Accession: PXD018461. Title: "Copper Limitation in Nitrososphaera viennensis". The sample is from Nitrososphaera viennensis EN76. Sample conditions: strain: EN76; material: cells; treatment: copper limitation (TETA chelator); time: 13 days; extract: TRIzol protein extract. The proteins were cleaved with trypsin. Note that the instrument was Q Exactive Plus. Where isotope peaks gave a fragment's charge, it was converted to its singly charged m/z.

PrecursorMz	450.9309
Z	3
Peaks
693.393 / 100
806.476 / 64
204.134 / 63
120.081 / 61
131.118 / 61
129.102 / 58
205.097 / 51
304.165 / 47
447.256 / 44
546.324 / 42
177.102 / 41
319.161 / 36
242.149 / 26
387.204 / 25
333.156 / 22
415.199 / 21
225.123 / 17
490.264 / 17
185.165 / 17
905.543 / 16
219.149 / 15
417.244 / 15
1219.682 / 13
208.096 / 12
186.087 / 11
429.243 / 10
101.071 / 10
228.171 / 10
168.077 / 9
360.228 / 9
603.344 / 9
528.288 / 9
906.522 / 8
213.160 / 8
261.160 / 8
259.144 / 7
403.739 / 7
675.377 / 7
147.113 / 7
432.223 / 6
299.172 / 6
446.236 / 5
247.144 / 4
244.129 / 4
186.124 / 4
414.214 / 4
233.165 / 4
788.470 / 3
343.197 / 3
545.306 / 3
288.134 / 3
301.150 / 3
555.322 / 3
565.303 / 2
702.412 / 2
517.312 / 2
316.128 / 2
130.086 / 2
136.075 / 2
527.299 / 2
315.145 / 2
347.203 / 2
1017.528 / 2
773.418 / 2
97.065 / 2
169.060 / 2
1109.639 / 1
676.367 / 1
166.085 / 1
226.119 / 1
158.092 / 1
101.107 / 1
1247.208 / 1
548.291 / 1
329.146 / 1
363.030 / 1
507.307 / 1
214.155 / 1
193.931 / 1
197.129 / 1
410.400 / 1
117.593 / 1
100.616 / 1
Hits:
1. IQGFVIFVKDGK - 0.99
Elemental formula: C65H103N15O16; Error: +0.1 ppm; Backbone bonds with an ion: 10 of 11; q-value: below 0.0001; Taxon: Nitrososphaera viennensis; Precursor neutral mass: 1349.771 Da; Order taken from the database: I1-Q2
Ion assignments:
mz,ion
693.393,y6
806.476,y7
204.134,y2
120.081,immonium F
129.102,y1-H2O
205.097,internal GF
304.165,internal GFV
447.256,y4
546.324,y5
177.102,internal GF-CO
319.161,y3
242.149,b2
333.156,internal QGF
225.123,b2-NH3
490.264,internal FVKD
185.165,internal VI-CO
905.543,y8
219.149,internal FV-CO
1219.682,y11-H2O
186.087,internal QG
429.243,y4-H2O
101.071,immonium Q
228.171,internal VK
360.228,internal FVI
213.160,internal VI
261.160,internal IF
403.739,y7²⁺
675.377,y6-H2O
147.113,y1
432.223,internal QGFV
299.172,b3
446.236,b4
247.144,internal FV
244.129,internal KD
186.124,y2-H2O
233.165,internal IF-CO
788.470,y7-H2O
343.197,internal VKD
545.306,b5
301.150,y3-H2O
555.322,y10²⁺
517.312,a5
130.086,y1-NH3
527.299,b5-H2O
347.203,y6²⁺
1109.639,y10
676.367,y6-NH3
158.092,internal QG-CO
101.107,immonium K
214.155,a2